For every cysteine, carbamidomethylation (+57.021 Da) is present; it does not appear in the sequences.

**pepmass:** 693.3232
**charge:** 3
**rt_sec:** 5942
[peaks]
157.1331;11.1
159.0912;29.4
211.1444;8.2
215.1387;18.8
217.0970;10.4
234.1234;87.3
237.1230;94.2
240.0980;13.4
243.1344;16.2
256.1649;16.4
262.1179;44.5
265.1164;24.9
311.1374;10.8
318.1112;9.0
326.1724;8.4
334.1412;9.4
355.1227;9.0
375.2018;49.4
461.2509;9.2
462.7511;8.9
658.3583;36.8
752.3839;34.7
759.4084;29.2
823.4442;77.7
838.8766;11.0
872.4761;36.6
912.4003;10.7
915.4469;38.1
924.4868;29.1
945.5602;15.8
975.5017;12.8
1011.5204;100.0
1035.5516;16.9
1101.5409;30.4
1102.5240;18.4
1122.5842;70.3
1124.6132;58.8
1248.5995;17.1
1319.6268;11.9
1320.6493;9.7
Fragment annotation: y3 +WQK (461.2509); y6 +GPH (752.3839); y7 +Y (915.4469); y8 +W (1101.5409); y9 +F (1248.5995); y10 +A (1319.6268); b3 +AAL (256.1649); y13-NH3++ (838.8766); imm. W (159.0912)
Candidate peptides:
- AALEQDMAFWYGPHWQK, probability 0.90
Elemental formula: C98H132N24O25S
Error: -1.8 ppm
Intensity explained: 17%
Observed mass: 2076.948 Da
Probable co-eluting peptide: NFLSTPQFLYR, charge 2, m/z 693.36; its peaks: b2 (262.1179); b3 (375.2018); y6 (823.4442); y8 (1011.5204); y9 (1124.6132)

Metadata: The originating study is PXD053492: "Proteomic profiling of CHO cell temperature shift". The sample was prepared from Cricetulus griseus. Sample details: strain: CHO-K1 (monoclonal antibody producing); material: cells; medium: SFM-II; treatment: 37 °C (no shift). Proteins were cut into peptides with trypsin. Spectra were acquired by HCD fragmentation; the instrument was Orbitrap Eclipse.